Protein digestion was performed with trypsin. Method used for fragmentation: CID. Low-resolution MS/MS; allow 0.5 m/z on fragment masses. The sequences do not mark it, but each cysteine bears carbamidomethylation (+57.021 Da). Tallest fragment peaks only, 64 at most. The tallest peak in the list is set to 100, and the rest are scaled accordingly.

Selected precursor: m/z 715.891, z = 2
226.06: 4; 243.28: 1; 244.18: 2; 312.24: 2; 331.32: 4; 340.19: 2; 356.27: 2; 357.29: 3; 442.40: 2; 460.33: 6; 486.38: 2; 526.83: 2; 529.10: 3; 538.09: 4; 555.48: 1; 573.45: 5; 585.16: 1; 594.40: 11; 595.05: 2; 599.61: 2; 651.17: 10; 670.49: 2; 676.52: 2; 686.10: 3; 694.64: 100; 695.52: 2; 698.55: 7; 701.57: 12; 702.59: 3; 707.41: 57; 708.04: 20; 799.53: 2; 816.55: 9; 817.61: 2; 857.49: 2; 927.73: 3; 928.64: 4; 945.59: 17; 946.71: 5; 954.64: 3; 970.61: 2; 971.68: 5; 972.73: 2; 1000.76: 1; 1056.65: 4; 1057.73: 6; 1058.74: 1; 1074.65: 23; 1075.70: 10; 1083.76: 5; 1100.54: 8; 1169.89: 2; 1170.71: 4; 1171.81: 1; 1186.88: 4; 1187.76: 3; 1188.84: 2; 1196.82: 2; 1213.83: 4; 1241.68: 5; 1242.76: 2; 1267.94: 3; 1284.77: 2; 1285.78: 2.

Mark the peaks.
  226.06 b2-18
  244.18 b2
  331.32 y3
  357.29 b3
  460.33 y4
  486.38 b4
  538.09 y9^2
  573.45 y5
  594.40 y10^2
  651.17 y11^2
  701.57 y6
  702.59 y6 M+1
  816.55 y7
  817.61 y7 M+1
  927.73 y8-18
  928.64 y8-17
  945.59 y8
  946.71 y8 M+1
  954.64 b8-17
  971.68 b8
  972.73 b8 M+1
  1056.65 y9-18
  1074.65 y9
  1075.70 y9 M+1
  1100.54 b9
  1170.71 y10-17
  1171.81 y10-17 M+1
  1196.82 b10-17
  1213.83 b10
  1284.77 b11

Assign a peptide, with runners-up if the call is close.
[+43.0058]-SLLEEDKIELAK (prob. 85%); alternatively anything else (prob. 15%)

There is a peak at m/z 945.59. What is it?
The peak at m/z 945.59 is assigned to y8, which represents the last 8 residues (EDKIELAK), charge 1+.

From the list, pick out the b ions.
b2, b3, b4, b8, b9, b10 and b11.

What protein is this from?
Phosphoglycerate kinase (pgk, P40924), residues 236 to 247.

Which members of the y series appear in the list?
y3, y4, y5, y6, y7, y8, y9, y10 and y11.